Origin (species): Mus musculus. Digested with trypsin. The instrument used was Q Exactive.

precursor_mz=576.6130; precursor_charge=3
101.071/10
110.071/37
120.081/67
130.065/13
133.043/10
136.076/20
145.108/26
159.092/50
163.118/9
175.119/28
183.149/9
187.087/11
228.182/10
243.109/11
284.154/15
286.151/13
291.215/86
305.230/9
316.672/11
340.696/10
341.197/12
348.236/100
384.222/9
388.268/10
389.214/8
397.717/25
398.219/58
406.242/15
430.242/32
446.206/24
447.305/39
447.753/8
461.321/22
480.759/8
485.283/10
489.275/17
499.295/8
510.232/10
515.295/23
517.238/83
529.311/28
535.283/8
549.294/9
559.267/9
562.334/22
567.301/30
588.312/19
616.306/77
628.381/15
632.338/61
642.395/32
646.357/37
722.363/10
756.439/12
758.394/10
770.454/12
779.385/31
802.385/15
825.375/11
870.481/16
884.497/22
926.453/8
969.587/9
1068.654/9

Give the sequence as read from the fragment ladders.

At charge 3+, a precursor m/z of 576.6130 gives a neutral mass of 1726.817 Da.

From the C-terminus, the y series, with water plus one proton (19.018) as its origin:
y1 291.215: +272.197 = K(+144.10)
y2 348.236: +57.021 = G
y3 447.305: +99.069 = V
y4 562.334: +115.029 = D
y5 722.363: +160.029 = C(+57.02)
y6 779.385: +57.022 = G
y7 926.453: +147.068 = F
Remaining mass between the last y ion and MH+: 801.37 = residues not identified by this step

b fragments, read from the N-terminus, starting with one proton (1.007):
b(n) 517.238: +516.231 = residues not identified by this step
b(n) 616.306: +99.068 = V
b(n) 802.385: +186.079 = W

What the steps support is [gap 516.231]VWFGC[+57.0215]DVGK[+144.1021]; they leave the rest open.

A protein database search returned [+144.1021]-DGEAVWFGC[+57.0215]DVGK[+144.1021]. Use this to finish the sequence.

[+144.1021]-DGEA weighs 516.230, for the gap of 516.231.
Calculated mass 1726.823 Da; observed 1726.817 Da.

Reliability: confident
Marked peaks: 291.215 is y1; 348.236 is y2; 447.305 is y3; 562.334 is y4; 722.363 is y5; 779.385 is y6; 926.453 is y7; 517.238 is b4; 616.306 is b5; 802.385 is b6; 588.312 is a5; 120.081 is imm(F); 133.043 is imm(C(cam)); 159.092 is imm(W); 145.108 is tag ion